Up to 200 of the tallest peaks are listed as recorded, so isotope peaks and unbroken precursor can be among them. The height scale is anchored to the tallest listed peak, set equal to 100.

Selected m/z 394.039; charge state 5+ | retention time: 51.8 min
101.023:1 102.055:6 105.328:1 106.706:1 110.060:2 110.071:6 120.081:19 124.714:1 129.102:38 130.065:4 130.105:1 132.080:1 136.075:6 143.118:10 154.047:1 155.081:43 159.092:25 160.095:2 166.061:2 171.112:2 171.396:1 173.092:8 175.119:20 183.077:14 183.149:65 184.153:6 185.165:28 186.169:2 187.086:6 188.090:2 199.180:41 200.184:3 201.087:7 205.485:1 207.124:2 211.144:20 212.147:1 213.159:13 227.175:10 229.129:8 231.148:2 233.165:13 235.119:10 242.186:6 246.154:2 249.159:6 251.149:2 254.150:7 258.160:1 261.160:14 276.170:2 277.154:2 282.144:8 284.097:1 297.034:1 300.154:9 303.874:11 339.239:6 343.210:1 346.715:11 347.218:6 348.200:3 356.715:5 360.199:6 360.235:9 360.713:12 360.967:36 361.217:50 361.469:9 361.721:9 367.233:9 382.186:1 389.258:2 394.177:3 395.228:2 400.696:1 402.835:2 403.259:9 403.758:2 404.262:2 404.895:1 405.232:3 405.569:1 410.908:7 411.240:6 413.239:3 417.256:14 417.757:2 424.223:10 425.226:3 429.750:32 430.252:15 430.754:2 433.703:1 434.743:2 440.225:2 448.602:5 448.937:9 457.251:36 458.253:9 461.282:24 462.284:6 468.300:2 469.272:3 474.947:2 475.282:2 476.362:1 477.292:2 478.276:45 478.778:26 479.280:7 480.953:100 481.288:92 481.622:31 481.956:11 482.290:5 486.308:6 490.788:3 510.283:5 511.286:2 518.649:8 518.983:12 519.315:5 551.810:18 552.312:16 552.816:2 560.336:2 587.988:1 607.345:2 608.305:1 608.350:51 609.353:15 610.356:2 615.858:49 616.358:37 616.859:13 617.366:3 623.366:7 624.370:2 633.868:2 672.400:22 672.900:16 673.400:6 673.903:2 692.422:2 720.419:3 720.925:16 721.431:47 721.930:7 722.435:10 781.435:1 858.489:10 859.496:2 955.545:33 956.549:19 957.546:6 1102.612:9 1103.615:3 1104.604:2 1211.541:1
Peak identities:
m/z 175.119: y1 +R
m/z 360.235: y3 +GK
m/z 461.282: y4 +T
m/z 231.148: y4++
m/z 608.350: y5 +F
m/z 721.431: y6 +L
m/z 361.217: y6++
m/z 858.489: y7 +H
m/z 429.750: y7++
m/z 955.545: y8 +P
m/z 478.276: y8++
m/z 1102.612: y9 +F
m/z 551.810: y9++
m/z 615.858: y10++ +K
m/z 410.908: y10+++
m/z 672.400: y11++ +I
m/z 448.602: y11+++
m/z 720.925: y12++ +P
m/z 480.953: y12+++
m/z 518.649: y13+++ +L
m/z 201.087: b2 +EA
m/z 300.154: b3 +V
m/z 413.239: b4 +I
m/z 343.210: y3-NH3
m/z 469.272: y8-H2O++
m/z 607.345: y10-NH3++
m/z 183.077: b2-H2O
m/z 282.144: b3-H2O
m/z 102.055: a1
m/z 173.092: a2
m/z 143.118: int AV-CO
m/z 171.112: int AV
m/z 183.149: int LP-CO
m/z 185.165: int VI-CO
m/z 199.180: int IL-CO
m/z 207.124: int PH-CO
m/z 211.144: int LP
m/z 213.159: int VI
m/z 227.175: int IL
m/z 233.165: int LF-CO
m/z 235.119: int PH
m/z 242.186: int IK
m/z 251.149: int HL
m/z 261.160: int LF
m/z 276.170: int KF
m/z 339.239: int PIK
m/z 348.200: int PHL
m/z 382.186: int FPH
m/z 486.308: int PIKF
m/z 510.283: int KFPH
m/z 720.419: int PIKFPH
m/z 110.071: immonium H
m/z 120.081: immonium F
m/z 184.153: int LP-CO isotope
m/z 186.169: int VI-CO isotope
m/z 200.184: int IL-CO isotope
m/z 212.147: int LP isotope
m/z 361.721: y6++ isotope
m/z 411.240: y10+++ isotope
m/z 430.252: y7++ isotope
m/z 430.754: y7++ 2nd isotope
m/z 448.937: y11+++ isotope
m/z 462.284: y4 isotope
m/z 478.778: y8++ isotope
m/z 479.280: y8++ 2nd isotope
m/z 481.288: y12+++ isotope
m/z 481.622: y12+++ 2nd isotope
m/z 481.956: y12+++ 3rd isotope
m/z 511.286: int KFPH isotope
m/z 518.983: y13+++ isotope
m/z 519.315: y13+++ 2nd isotope
m/z 552.312: y9++ isotope
m/z 552.816: y9++ 2nd isotope
m/z 609.353: y5 isotope
m/z 610.356: y5 2nd isotope
m/z 616.358: y10++ isotope
m/z 616.859: y10++ 2nd isotope
m/z 617.366: y10++ 3rd isotope
m/z 672.900: y11++ isotope
m/z 673.400: y11++ 2nd isotope
m/z 673.903: y11++ 3rd isotope
m/z 722.435: y6 isotope
m/z 859.496: y7 isotope
m/z 956.549: y8 isotope
m/z 957.546: y8 2nd isotope
m/z 1103.615: y9 isotope
Likeliest peptide: EAVILPIKFPHLFTGKR
Confidence: confident
Explained intensity: 75%; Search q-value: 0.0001

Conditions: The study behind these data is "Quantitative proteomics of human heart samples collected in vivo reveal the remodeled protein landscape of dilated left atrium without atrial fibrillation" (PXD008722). The origin of the sample is Homo sapiens. Recorded for this sample: material: right atrium biopsy; clinical group: mitral valve regurgitation; fraction: 7. Proteins were subjected to digestion with trypsin. Peptides were fragmented with HCD and the spectra were recorded on Q Exactive.